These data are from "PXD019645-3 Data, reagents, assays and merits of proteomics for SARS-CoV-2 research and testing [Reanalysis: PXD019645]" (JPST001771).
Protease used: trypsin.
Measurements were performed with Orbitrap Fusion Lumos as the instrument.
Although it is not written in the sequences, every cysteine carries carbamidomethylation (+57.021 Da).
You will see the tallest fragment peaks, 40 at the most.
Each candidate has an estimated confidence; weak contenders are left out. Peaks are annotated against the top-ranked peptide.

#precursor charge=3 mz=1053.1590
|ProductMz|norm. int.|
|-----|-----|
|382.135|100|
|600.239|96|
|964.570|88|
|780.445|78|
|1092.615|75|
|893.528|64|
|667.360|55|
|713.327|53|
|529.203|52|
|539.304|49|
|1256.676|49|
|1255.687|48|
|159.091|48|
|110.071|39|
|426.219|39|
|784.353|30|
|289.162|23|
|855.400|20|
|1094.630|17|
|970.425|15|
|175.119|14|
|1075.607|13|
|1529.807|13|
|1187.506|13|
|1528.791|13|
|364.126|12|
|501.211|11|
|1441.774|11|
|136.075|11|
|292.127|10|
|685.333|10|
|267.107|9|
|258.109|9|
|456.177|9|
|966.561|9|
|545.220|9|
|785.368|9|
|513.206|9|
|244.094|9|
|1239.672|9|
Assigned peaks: 110.071 = immonium H | 136.075 = immonium Y | 159.091 = immonium W | 175.119 = y(1) | 244.094 = internal QD | 258.109 = internal EQ | 267.107 = internal EH | 289.162 = y(2) | 292.127 = internal YQ | 364.126 = b(3)-H2O | 382.135 = b(3) | 426.219 = y(3) | 501.211 = a(4) | 529.203 = b(4) | 539.304 = y(4) | 600.239 = b(5) | 667.360 = y(5) | 685.333 = a(6) | 713.327 = b(6) | 780.445 = y(6) | 784.353 = b(7) | 855.400 = b(8) | 893.528 = y(7) | 964.570 = y(8) | 970.425 = b(9) | 1075.607 = y(9)-NH3 | 1092.615 = y(9) | 1255.687 = y(10) | 1441.774 = y(11) | 1528.791 = y(12)
Best candidate: DEHFAIAADSEAEQDSWYQALLQLHNR
Probability: 99%
Molecular formula: C138H201N39O47; Calculated monoisotopic mass: 3156.4537 Da; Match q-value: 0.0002; Observed mass: 3156.455 Da